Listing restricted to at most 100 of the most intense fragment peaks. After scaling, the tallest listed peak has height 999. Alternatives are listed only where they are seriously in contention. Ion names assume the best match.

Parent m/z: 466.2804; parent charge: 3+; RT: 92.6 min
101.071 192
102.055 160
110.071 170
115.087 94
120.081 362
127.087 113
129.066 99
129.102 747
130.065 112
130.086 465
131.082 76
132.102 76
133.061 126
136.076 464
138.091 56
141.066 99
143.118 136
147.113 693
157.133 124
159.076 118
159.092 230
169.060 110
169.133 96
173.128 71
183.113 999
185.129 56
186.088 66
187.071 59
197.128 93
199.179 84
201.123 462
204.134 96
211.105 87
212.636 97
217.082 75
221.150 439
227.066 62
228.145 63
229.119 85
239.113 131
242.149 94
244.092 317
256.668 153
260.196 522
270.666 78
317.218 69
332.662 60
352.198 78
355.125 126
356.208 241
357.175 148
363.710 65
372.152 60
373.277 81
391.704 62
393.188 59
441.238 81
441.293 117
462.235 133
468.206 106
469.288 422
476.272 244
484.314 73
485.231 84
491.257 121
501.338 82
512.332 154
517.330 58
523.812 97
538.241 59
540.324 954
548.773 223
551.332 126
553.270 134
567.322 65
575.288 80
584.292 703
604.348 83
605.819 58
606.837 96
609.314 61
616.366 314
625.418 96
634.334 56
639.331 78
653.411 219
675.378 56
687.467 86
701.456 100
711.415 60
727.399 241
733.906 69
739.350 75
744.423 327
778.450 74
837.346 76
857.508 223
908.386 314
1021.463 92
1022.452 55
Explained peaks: y1 +K = 147.113, y2 +L = 260.196, y3 +L = 373.277, y4 +Q = 501.338, y5 +D = 616.366, y6 +Q = 744.423, y7 +L = 857.508, b2 +AR = 228.145, b4 +QI = 469.288, b5 +A = 540.324, b5^2 = 270.666, b6 +L = 653.411, y1-18 = 129.102, y1-17 = 130.086, y4-17 = 484.314, y6-17 = 727.399, y6-18^2 = 363.710, a4 = 441.293, a5 = 512.332, a6 = 625.418, internal LQD = 357.175, internal QDQ = 372.152, internal LQDQ = 485.231, immonium Q = 101.071
Putative peptide: ARQIALQDQLLK
Probability correct: 99%
Calculated monoisotopic mass: 1395.8198 Da
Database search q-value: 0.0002
Species: Homo sapiens
Neutral mass: 1395.819 Da
Residues whose order the peaks leave open: A1-R2, Q3-I4

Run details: Sample: Homo sapiens. The sample: material: brain; extract: sarkosyl-insoluble fraction; method: label-free LC-MS/MS, Q Exactive Plus. The peptides result from digestion with trypsin. The technique used to fragment the peptides was HCD.